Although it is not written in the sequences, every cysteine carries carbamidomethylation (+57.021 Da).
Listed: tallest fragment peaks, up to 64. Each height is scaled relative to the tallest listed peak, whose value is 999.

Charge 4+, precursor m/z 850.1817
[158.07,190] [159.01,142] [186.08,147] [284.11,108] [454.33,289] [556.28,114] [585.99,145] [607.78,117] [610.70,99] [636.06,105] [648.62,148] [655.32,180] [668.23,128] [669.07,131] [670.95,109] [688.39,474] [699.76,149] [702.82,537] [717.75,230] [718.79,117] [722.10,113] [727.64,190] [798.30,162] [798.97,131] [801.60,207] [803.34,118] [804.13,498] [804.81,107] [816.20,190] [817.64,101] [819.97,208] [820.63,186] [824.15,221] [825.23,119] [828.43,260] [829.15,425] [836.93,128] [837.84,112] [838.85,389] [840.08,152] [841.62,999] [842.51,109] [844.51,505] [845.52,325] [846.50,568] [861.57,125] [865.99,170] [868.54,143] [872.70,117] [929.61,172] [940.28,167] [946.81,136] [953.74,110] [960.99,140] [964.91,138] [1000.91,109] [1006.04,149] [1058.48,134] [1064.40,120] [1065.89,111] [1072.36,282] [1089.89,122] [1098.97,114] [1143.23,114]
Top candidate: NAPNESAEVLRDPLLLDNQLCYALYAAAHR - very likely
Modified residues: only the fixed ones
Molecular formula: C148H233N43O47S
Calculated monoisotopic mass: 3396.6885 Da
Precursor error: +2.7 ppm
Explained intensity: 12%
Cleavages seen: 5 of 29
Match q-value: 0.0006
Organism: Methylorubrum extorquens
Observed mass: 3396.698 Da
Stretches of unproven order: N1-A2, P3-L14, L15-Y22, A23-L24, Y25-A26, A27-R30
Interpreted peaks:
[158.07,190][a2 or y1-17] [159.01,142][?] [186.08,147][b2] [284.11,108][?] [454.33,289][y4] [556.28,114][?] [585.99,145][?] [607.78,117][?] [610.70,99][?] [636.06,105][?] [648.62,148][?] [655.32,180][?] [668.23,128][?] [669.07,131][?] [670.95,109][?] [688.39,474][y6] [699.76,149][?] [702.82,537][?] [717.75,230][?] [718.79,117][?] [722.10,113][?] [727.64,190][?] [798.30,162][?] [798.97,131][?] [801.60,207][y7 or b15-18^2] [803.34,118][?] [804.13,498][?] [804.81,107][?] [816.20,190][?] [817.64,101][?] [819.97,208][?] [820.63,186][?] [824.15,221][?] [825.23,119][?] [828.43,260][?] [829.15,425][?] [836.93,128][?] [837.84,112][?] [838.85,389][?] [840.08,152][?] [841.62,999][?] [842.51,109][?] [844.51,505][?] [845.52,325][?] [846.50,568][?] [861.57,125][?] [865.99,170][?] [868.54,143][?] [872.70,117][y8] [929.61,172][?] [940.28,167][?] [946.81,136][y16^2] [953.74,110][?] [960.99,140][?] [964.91,138][?] [1000.91,109][?] [1006.04,149][?] [1058.48,134][?] [1064.40,120][?] [1065.89,111][?] [1072.36,282][?] [1089.89,122][?] [1098.97,114][?] [1143.23,114][?]

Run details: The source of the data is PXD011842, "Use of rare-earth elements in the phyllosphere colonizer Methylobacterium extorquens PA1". The origin of the sample is Methylorubrum extorquens PA1. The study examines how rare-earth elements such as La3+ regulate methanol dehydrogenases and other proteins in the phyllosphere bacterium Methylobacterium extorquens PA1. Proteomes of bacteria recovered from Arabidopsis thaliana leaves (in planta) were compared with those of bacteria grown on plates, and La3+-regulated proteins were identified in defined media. Proteins were subjected to digestion with trypsin. Peptides were fragmented with HCD and the spectra were recorded on Orbitrap Fusion. Fragment masses are of low resolution, good to about 0.5 m/z.